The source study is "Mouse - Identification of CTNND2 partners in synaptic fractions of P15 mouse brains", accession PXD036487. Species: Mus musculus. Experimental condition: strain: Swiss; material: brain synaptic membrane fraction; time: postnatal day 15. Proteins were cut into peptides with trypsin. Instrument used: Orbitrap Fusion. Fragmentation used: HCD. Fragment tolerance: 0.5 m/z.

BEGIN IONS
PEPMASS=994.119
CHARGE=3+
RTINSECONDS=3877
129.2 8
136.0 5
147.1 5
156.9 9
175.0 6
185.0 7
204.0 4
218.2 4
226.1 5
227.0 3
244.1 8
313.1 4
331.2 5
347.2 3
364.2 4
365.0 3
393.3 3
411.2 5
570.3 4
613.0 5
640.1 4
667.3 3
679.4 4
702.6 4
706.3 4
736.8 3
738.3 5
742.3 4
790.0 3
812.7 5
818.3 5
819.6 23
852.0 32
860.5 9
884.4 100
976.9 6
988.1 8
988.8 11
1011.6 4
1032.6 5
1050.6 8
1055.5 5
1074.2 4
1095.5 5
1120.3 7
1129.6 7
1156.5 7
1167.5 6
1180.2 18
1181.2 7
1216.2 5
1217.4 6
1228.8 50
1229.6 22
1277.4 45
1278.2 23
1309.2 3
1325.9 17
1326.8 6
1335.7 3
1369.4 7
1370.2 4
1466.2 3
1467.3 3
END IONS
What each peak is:
y1-18: 129.2
imm Y: 136.0
y1: 147.1
y2: 218.2
b2-18: 226.1
b2: 244.1
b3-18: 313.1
b3: 331.2
y3: 347.2
b4-17: 411.2
y6: 706.3
y22^3: 819.6
y23^3: 852.0
y16^2: 860.5
y24^3: 884.4
parent-18^3: 988.1
y11-18: 1167.5
y21^2: 1180.2
y22^2: 1228.8
y23^2: 1277.4
y24^2: 1325.9
y25^2: 1369.4
Peptide: QDSPPPPYDTYPRPPSMSCASPYVEAK (0.90)
Modifications: none | Formula: C132H194N32O43S2 | Calculated monoisotopic mass: 2979.3419 Da | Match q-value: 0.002 | Protein: Connector enhancer of kinase suppressor of ras 2 (Cnksr2, Q80YA9) | Position in protein: 700-726 | Species: Mus musculus | Measured neutral mass: 2979.335 Da